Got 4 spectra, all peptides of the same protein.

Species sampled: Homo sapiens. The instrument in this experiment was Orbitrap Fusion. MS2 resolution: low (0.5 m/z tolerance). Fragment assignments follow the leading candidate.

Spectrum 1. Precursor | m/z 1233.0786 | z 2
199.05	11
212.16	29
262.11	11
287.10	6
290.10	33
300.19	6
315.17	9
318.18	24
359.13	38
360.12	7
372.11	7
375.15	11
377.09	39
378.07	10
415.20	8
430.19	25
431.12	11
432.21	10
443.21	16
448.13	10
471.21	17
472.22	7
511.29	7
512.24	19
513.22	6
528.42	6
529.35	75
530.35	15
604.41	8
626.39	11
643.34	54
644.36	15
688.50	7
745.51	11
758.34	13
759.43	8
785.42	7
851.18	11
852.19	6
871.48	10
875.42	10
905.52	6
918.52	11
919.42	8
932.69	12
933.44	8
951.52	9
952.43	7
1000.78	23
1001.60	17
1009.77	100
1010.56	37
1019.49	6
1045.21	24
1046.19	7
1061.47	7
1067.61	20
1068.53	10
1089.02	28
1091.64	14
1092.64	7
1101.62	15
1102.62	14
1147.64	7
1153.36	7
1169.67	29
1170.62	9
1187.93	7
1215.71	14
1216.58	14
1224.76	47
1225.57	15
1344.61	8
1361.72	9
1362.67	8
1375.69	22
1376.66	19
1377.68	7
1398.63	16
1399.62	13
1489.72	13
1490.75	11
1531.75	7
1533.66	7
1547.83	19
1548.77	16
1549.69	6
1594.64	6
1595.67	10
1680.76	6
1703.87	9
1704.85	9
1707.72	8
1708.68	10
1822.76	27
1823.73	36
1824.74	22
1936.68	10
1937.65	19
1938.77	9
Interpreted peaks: 318.18 y2 +YK(+8) | 432.21 y3 +N | 529.35 y4 +P | 643.34 y5 +N | 758.34 y6 +D | 871.48 y7 +I | 1067.61 y9 +PV | 1361.72 y11 +QR(+10) | 1547.83 y12 +W | 1703.87 y14 +GV | 932.69 y15^2+ +C(cam) | 1009.77 y17^2+ +PG | 1045.21 y18^2+ +A | 1089.02 y19^2+ +S | 1153.36 y20^2+ +E | 290.10 b2 +C(cam)E | 377.09 b3 +S | 448.13 b4 +A | 1398.63 b12 | 1594.64 b14 +PV | 1707.72 b15 +I | 1822.76 b16 +D | 300.19 y2-H2O | 415.20 y3-NH3 | 511.29 y4-H2O | 512.24 y4-NH3 | 626.39 y5-NH3 | 1215.71 y10-H2O | 359.13 b3-H2O | 430.19 b4-H2O | 262.11 a2 | 378.07 b3 isotope | 513.22 y4-NH3 isotope | 530.35 y4 isotope | 644.36 y5 isotope | 759.43 y6 isotope | 1068.53 y9 isotope | 1362.67 y11 isotope | 1399.62 b12 isotope | 1548.77 y12 isotope | 1704.85 y14 isotope | 1708.68 b15 isotope | 1823.73 b16 isotope
Ranked matches:
* C(cam)ESAPGC(cam)GVWQR(+10)PVIDNPNYK(+8) | 99%

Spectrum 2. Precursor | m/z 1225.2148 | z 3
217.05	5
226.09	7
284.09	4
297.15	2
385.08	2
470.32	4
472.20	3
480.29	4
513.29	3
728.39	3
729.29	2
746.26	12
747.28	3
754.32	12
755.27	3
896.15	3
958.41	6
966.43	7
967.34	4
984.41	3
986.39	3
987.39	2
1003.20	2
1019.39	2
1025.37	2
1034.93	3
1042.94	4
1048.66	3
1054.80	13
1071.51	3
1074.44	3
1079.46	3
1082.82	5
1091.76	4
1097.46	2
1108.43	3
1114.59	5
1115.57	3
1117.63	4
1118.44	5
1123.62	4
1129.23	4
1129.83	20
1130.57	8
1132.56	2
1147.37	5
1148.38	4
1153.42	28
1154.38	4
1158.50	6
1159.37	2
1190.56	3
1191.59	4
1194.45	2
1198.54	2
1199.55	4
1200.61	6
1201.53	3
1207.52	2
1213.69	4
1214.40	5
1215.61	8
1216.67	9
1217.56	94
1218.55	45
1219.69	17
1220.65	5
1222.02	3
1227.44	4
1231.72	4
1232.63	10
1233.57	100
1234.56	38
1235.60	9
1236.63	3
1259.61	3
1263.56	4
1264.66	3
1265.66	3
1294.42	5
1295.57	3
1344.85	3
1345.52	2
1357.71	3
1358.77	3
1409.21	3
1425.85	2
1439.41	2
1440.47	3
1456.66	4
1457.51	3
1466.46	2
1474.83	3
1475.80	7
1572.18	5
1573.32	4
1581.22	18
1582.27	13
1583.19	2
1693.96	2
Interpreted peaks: 284.09 y2 +EK(+8) | 470.32 y4 +GE | 728.39 y6 +EE | 986.39 y8 +EE | 1158.50 y10 +GD | 1294.42 y11 +K(+8) | 1034.93 y17^2+ | 1357.71 y22^2+ | 1425.85 y23^2+ +K(+8) | 1581.22 y26^2+ +PDV | 1054.80 y26^3+ | 1693.96 y28^2+ +PQ | 1129.83 y28^3+ | 1153.42 y29^3+ +A | 217.05 b2 +TD | 385.08 b4 +AP | 513.29 b5 +Q | 1344.85 b23^2+ | 1409.21 b24^2+ +E | 1071.51 b10-H2O | 1200.61 b11-H2O | 987.39 y8 isotope | 1159.37 y10 isotope | 1295.57 y11 isotope
Ranked matches:
* TDAPQPDVK(+8)EEEEEK(+8)EEEK(+8)DK(+8)GDEEEEGEEK(+8) | 99%

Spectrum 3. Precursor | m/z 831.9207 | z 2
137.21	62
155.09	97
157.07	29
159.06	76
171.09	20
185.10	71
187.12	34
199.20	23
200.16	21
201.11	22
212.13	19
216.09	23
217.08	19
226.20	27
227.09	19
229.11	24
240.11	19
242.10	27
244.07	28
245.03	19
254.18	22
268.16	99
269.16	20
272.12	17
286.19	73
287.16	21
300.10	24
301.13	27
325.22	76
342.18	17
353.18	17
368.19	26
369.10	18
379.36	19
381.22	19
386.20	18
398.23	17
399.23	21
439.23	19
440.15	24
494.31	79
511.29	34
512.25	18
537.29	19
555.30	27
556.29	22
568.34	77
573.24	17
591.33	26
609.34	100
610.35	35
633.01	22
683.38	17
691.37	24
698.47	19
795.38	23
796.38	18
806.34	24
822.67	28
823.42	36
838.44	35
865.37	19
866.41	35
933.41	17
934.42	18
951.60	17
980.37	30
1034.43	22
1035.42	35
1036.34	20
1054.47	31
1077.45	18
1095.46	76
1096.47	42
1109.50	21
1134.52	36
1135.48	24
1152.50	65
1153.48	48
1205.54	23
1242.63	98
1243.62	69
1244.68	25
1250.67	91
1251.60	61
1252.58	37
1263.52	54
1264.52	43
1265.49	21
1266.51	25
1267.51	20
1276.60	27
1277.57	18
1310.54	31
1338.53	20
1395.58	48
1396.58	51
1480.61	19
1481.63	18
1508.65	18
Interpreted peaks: 155.09 y1 +K(+8) | 268.16 y2 +L | 325.22 y3 +G | 511.29 y4 +W | 568.34 y5 +G | 683.38 y6 +D | 399.23 y7^2+ +N | 1054.47 y9 +WA | 379.36 b3 +R(+10)IV | 494.31 b4 +D | 609.34 b5 +D | 795.38 b6 +W | 866.41 b7 +A | 980.37 b8 +N | 1095.46 b9 +D | 1152.50 b10 +G | 1338.53 b11 +W | 1395.58 b12 +G | 698.47 b12^2+ | 1508.65 b13 +L | 1266.51 y11-H2O | 591.33 b5-H2O | 1077.45 b9-H2O | 1134.52 b10-H2O | 159.06 imm. W | 610.35 b5 isotope | 1096.47 b9 isotope | 1153.48 b10 isotope | 1396.58 b12 isotope
Ranked matches:
* R(+10)IVDDWANDGWGLK(+8) | 99%

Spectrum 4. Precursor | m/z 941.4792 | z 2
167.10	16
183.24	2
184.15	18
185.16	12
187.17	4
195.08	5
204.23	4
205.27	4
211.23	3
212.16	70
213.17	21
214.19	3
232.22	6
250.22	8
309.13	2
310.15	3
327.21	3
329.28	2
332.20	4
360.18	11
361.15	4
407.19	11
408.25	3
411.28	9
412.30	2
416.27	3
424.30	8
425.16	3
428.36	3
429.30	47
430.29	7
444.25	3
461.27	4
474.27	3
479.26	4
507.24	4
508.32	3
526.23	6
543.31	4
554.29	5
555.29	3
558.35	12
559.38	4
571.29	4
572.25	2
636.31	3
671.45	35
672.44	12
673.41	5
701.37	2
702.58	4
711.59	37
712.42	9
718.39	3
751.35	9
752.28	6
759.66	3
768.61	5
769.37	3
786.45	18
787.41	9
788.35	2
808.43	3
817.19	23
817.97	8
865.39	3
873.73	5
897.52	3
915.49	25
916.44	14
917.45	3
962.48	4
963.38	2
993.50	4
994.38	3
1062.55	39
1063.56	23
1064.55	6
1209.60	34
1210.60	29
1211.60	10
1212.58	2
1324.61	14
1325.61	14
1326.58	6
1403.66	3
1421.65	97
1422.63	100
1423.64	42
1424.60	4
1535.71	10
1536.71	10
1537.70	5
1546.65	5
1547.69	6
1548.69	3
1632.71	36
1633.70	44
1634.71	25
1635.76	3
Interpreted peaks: 185.16 y1 +R(+10) | 332.20 y2 +F | 429.30 y3 +P | 671.45 y5 +LE | 786.45 y6 +D | 915.49 y7 +E | 1062.55 y8 +F | 1209.60 y9 +F | 1324.61 y10 +D | 1421.65 y11 +P | 711.59 y11^2+ | 1535.71 y12 +N | 1632.71 y13 +P | 817.19 y13^2+ | 250.22 b2 +K(+8)I | 461.27 b4 +PN | 673.41 b6 +PD | 167.10 y1-H2O | 411.28 y3-H2O | 897.52 y7-H2O | 1403.66 y11-H2O | 232.22 b2-H2O | 329.28 b3-H2O | 444.25 b4-NH3 | 558.35 y4 or b5 | 430.29 y3 isotope | 672.44 y5 isotope | 787.41 y6 isotope | 916.44 y7 isotope | 1063.56 y8 isotope | 1210.60 y9 isotope | 1325.61 y10 isotope | 1422.63 y11 isotope | 1536.71 y12 isotope | 1633.70 y13 isotope
Ranked matches:
* K(+8)IPNPDFFEDLEPFR(+10) | 99%

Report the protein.
Calnexin (CANX, P27824).

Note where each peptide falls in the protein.
CESAPGCGVWQRPVIDNPNYK (360-380), KIPNPDFFEDLEPFR (401-415), RIVDDWANDGWGLK (445-458), TDAPQPDVKEEEEEKEEEKDKGDEEEEGEEK (517-547).

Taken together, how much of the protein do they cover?
81 of 592 residues (14%).